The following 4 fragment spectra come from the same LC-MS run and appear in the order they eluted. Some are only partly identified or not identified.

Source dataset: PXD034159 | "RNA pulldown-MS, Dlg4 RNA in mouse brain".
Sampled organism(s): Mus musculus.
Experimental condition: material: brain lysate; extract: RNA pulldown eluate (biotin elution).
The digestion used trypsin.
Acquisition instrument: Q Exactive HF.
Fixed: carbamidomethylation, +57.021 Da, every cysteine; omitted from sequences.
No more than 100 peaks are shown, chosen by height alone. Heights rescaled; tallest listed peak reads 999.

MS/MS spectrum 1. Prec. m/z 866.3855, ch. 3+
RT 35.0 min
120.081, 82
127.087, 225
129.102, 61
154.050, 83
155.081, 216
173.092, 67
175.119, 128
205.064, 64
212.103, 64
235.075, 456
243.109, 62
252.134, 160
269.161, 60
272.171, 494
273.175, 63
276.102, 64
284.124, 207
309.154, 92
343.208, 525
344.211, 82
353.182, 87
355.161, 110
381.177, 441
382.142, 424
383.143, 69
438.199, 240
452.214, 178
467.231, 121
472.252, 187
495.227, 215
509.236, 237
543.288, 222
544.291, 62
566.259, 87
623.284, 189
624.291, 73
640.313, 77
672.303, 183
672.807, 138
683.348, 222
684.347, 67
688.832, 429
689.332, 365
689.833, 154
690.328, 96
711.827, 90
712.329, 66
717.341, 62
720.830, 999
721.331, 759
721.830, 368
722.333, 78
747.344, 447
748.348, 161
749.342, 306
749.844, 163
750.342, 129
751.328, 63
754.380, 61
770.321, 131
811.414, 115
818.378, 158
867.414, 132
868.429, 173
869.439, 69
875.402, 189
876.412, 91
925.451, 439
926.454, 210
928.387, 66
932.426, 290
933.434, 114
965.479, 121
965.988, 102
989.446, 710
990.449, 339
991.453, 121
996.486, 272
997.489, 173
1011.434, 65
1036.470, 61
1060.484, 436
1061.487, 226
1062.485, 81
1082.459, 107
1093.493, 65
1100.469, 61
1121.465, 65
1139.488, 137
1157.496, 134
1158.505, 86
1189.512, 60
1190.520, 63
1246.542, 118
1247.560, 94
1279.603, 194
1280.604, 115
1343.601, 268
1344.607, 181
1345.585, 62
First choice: SMFLQM[Dioxidation]GTTAGPPGEAGGGAGM[Oxidation]AEAPR (moderate, 65%); alternatively SM[Dioxidation]FLQMGTTAGPPGEAGGGAGM[Oxidation]AEAPR (very low, 20%)
Precursor neutral mass: 2596.135 Da
Fragment matches, assuming the first:
120.081 → Imm-F
127.087 → internal GP-CO
155.081 → internal GP
173.092 → internal TA
175.119 → y1
205.064 → internal GM[Oxidation]
243.109 → internal AGGG
252.134 → internal GPP
272.171 → y2
273.175 → y2 13C
276.102 → internal AGM[Oxidation]
284.124 → internal PGE
309.154 → internal GPPG
343.208 → y3
344.211 → y3 13C
355.161 → internal PGEA
381.177 → internal PPGE
452.214 → internal PPGEA
472.252 → y4
495.227 → y11 2+
509.236 → internal PPGEAG
543.288 → y5
544.291 → y5 13C
672.303 → y15 2+
672.807 → y15 2+ 13C
683.348 → y7-CH4SO
684.347 → y7-CH4SO 13C
688.832 → y16-CH4SO 2+
689.332 → y16-CH4SO 2+ 13C
689.833 → y16-CH4SO 2+ 13C2
711.827 → y16-H2O 2+
712.329 → y16-H2O 2+ 13C
717.341 → y17-CH4SO 2+
720.830 → y16 2+
721.331 → y16 2+ 13C
721.830 → y16 2+ 13C2
722.333 → y16 2+ 13C3
747.344 → y7
748.348 → y7 13C
749.342 → y17 2+
749.844 → y17 2+ 13C
750.342 → y17 2+ 13C2
754.380 → y8-CH4SO
770.321 → b6
818.378 → y8
868.429 → y10-CH4SO
869.439 → y10-CH4SO 13C
875.402 → y9
876.412 → y9 13C
925.451 → y11-CH4SO
926.454 → y11-CH4SO 13C
928.387 → b8
932.426 → y10
933.434 → y10 13C
989.446 → y11
990.449 → y11 13C
991.453 → y11 13C2
996.486 → y12-CH4SO
997.489 → y12-CH4SO 13C
1011.434 → b9-H2O
1060.484 → y12
1061.487 → y12 13C
1062.485 → y12 13C2
1082.459 → b10-H2O
1100.469 → b10
1139.488 → b11-H2O
1157.496 → b11
1158.505 → b11 13C
1246.542 → y14
1279.603 → y15-CH4SO
1280.604 → y15-CH4SO 13C
1343.601 → y15
1344.607 → y15 13C

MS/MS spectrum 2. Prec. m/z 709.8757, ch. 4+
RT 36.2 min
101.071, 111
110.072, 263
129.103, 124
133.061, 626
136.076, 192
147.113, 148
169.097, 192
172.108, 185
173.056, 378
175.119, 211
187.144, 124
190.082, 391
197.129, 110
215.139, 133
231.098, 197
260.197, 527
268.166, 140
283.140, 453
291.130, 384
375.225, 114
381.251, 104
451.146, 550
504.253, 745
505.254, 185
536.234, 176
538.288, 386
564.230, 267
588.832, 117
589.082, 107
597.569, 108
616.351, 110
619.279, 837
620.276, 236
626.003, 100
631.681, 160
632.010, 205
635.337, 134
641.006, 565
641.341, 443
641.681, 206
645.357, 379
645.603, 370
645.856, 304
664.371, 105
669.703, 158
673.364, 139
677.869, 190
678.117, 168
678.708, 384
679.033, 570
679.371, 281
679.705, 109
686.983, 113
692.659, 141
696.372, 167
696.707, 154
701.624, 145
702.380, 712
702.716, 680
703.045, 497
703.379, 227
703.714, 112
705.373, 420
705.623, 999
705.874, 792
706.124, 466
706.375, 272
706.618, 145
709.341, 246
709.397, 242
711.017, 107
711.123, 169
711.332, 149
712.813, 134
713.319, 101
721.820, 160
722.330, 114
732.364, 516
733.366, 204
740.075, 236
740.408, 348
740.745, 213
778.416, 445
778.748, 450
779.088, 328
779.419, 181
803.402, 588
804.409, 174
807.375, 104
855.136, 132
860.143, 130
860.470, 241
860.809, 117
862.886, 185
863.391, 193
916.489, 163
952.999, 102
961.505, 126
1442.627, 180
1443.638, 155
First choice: EEPELRPRPPRPLESHLAIN[Deamidated]GSANR (high, 90%)
Precursor error: -0.1 ppm
Precursor neutral mass: 2835.474 Da
Order taken from the database: P3-H16, G21-N24
Fragment matches:
110.072 → Imm-H
175.119 → y1
231.098 → a2
504.253 → y5
505.254 → y5 13C
619.279 → y6
620.276 → y6 13C
641.006 → b16 3+
641.341 → b16 3+ 13C
641.681 → b16 3+ 13C2
645.357 → y23 4+
645.603 → y23 4+ 13C
645.856 → y23 4+ 13C2
678.708 → b17 3+
702.380 → b18 3+
702.716 → b18 3+ 13C
703.045 → b18 3+ 13C2
703.379 → b18 3+ 13C3
705.373 → precursor-H2O 4+
705.623 → precursor-NH3 4+
705.874 → precursor-NH3 4+ 13C
706.124 → precursor-NH3 4+ 13C2
706.375 → precursor-NH3 4+ 13C3
732.364 → y7
733.366 → y7 13C
740.075 → b19 3+
740.408 → b19 3+ 13C
740.745 → b19 3+ 13C2
778.416 → b20 3+
778.748 → b20 3+ 13C
779.088 → b20 3+ 13C2
779.419 → b20 3+ 13C3
803.402 → y8
804.409 → y8 13C
860.143 → y23 3+
860.470 → y23 3+ 13C
860.809 → y23 3+ 13C2
916.489 → y9

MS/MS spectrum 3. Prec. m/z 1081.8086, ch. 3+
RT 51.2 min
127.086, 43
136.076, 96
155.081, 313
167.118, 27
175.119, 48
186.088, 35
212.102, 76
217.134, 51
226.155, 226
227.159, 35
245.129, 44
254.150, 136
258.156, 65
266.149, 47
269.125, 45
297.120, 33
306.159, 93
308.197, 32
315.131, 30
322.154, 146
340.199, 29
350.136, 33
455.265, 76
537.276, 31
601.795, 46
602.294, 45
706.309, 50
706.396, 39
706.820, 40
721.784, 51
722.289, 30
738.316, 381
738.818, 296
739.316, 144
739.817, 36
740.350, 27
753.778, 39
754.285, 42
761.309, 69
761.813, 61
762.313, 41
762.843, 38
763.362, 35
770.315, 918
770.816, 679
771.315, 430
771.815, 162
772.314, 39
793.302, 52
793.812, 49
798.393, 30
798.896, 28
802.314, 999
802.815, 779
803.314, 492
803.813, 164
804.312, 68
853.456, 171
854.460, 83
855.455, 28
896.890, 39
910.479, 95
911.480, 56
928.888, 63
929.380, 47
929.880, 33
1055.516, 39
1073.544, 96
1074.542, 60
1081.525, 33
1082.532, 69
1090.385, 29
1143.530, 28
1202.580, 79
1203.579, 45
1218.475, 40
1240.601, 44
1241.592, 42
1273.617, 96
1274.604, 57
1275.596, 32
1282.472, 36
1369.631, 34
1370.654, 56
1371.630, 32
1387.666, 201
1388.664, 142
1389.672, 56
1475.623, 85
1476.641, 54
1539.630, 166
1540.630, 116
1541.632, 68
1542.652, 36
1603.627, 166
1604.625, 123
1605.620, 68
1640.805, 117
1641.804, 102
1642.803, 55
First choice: FPPLGGGGGIGYEANPGVPPATM[Oxidation]SGSMM[Dioxidation]GSDMR (very low, 20%); alternatively FPPLGGGGGIGYEANPGVPPATM[Oxidation]SGSM[Dioxidation]MGSDMR (very low, 20%)
Precursor neutral mass: 3242.404 Da
Fragment matches, assuming the first:
127.086 → internal PG-CO
136.076 → Imm-Y
155.081 → internal PG
175.119 → y1
186.088 → internal AN
212.102 → internal NP
217.134 → a2
245.129 → b2
254.150 → internal PGV
266.149 → internal PPA
269.125 → internal NPG
297.120 → internal EAN-H2O
306.159 → y2
308.197 → internal PPL
315.131 → internal EAN
350.136 → internal GYE
455.265 → b4
770.315 → y15-CH4SO 2+
770.816 → y15-CH4SO 2+ 13C
771.315 → y15-CH4SO 2+ 13C2
771.815 → y15-CH4SO 2+ 13C3
793.302 → y15-H2O 2+
802.314 → y15 2+
802.815 → y15 2+ 13C
803.314 → y15 2+ 13C2
803.813 → y15 2+ 13C3
853.456 → b10
854.460 → b10 13C
896.890 → y18-CH4SO 2+
910.479 → b11
911.480 → b11 13C
928.888 → y18 2+
1073.544 → b12
1074.542 → b12 13C
1090.385 → y10
1202.580 → b13
1203.579 → b13 13C
1273.617 → b14
1387.666 → b15
1388.664 → b15 13C
1389.672 → b15 13C2
1539.630 → y15-CH4SO
1540.630 → y15-CH4SO 13C
1541.632 → y15-CH4SO 13C2
1603.627 → y15
1604.625 → y15 13C
1605.620 → y15 13C2
1640.805 → b18
1641.804 → b18 13C
1642.803 → b18 13C2

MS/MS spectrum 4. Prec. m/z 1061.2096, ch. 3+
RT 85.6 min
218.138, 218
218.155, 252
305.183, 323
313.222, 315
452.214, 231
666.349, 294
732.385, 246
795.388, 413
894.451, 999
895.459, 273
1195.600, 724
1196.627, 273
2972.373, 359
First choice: GLGLVYELGNEQDQQELVSTLVETLM[Oxidation]TGK at M+1 (high, 85%)
Precursor neutral mass: 3180.607 Da (M+1 peak)
Order taken from the database: G1-E7, L8-V18, S19-L21, T24-L25, T27-K29
Fragment matches:
305.183 → y3
452.214 → y4
666.349 → y6
732.385 → b7
795.388 → y7
894.451 → y8
895.459 → y8 13C
1195.600 → y11